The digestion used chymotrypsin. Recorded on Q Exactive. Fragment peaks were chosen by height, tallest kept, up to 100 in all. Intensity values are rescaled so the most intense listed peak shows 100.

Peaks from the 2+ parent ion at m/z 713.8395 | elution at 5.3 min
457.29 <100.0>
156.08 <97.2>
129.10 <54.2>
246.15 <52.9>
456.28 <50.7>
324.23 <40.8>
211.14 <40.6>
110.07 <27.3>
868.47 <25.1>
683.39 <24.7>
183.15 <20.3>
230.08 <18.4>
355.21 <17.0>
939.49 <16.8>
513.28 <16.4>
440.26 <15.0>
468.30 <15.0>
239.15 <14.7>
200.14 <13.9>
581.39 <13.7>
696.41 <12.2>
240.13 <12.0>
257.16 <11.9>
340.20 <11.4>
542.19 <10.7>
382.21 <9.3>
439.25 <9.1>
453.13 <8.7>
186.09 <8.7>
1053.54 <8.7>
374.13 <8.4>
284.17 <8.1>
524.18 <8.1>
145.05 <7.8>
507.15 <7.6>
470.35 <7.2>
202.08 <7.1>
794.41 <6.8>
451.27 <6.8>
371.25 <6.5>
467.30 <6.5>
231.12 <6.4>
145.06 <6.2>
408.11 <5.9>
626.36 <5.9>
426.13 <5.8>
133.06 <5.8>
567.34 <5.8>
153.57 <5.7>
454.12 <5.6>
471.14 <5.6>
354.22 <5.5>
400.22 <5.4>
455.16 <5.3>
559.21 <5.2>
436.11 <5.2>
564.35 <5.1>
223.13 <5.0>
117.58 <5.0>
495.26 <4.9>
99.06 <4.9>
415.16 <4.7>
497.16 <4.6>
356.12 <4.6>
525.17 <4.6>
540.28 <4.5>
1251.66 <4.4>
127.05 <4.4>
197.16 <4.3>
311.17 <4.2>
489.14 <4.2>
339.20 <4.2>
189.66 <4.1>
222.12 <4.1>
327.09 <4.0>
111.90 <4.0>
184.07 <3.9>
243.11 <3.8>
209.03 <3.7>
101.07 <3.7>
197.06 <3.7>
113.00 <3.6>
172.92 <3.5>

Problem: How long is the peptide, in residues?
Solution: It has 15 residues.

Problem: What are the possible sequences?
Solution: GSNDNAGQGLGTAKH (high)

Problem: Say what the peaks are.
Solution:
- 156.08: y1 +H
- 284.17: y2 +K
- 355.21: y3 +A
- 513.28: y5 +GT
- 626.36: y6 +L
- 683.39: y7 +G
- 868.47: y9 +GQ
- 939.49: y10 +A
- 1053.54: y11 +N
- 145.06: b2 +GS
- 374.13: b4 +ND
- 559.21: b6 +NA
- 495.26: y5-18
- 794.41: y8-17
- 127.05: b2-18
- 356.12: b4-18
- 471.14: b5-17
- 542.19: b6-17
- 243.11: NAG internal
- 415.16: NDNA internal
- 101.07: imm(Q)
- 110.07: imm(H)

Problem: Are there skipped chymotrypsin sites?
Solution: It contains 1, located after L10.

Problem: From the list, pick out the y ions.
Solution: y1, y2, y3, y5, y6, y7, y9, y10 and y11.

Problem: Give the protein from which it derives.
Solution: Alginate export domain-containing protein (NITMOv2_4425, A0A0K2GIM6), residues 324 to 338.

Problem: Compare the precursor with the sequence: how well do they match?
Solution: From the calculated m/z, 713.8371, an error of +3.3 ppm follows.